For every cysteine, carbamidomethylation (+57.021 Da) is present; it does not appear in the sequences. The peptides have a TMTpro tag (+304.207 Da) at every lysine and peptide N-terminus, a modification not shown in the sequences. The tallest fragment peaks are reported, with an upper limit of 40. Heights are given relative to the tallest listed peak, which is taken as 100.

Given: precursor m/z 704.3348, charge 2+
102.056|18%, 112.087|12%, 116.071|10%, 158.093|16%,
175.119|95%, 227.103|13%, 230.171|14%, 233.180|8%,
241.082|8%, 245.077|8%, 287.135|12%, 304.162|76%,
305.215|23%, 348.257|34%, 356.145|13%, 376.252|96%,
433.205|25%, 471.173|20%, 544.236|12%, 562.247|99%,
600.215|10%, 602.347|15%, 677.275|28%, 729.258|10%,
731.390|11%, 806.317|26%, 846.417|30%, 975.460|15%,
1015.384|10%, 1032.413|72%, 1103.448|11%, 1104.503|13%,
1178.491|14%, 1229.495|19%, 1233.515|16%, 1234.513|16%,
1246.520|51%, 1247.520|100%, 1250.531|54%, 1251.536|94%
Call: APEEDEEER
Conf.: 99%
Modified residues: only the fixed ones; Elemental formula: C51[13C]7H91N13[15N]2O25; Mass error: +4.6 ppm; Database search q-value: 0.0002; Organism: Homo sapiens
Peak labels: y4 at 562.247; b1 at 376.252; y1 at 175.119; y2 at 304.162; y8 at 1032.413; a1 at 348.257; b5 at 846.417; y5 at 677.275; y6 at 806.317; y3 at 433.205; cleaved tag at 305.215; internal-PEED at 471.173; imm(E) at 102.056; y1-17 at 158.093; b3 at 602.347; b6 at 975.460; internal-PEE at 356.145; b7 at 1104.503; internal-PE at 227.103; y4-18 at 544.236; imm(R-17) at 112.087; y2-17 at 287.135; b4 at 731.390; internal-PEEDE at 600.215; y8-17 at 1015.384; internal-PEEDEE at 729.258; internal-ED at 245.077

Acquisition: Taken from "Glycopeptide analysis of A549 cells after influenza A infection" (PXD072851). Conditions of this sample: organism: Homo sapiens; influenza A virus; strain: A549; material: cells; fraction: F13. Proteolysis was carried out with trypsin. The fragmentation method was HCD.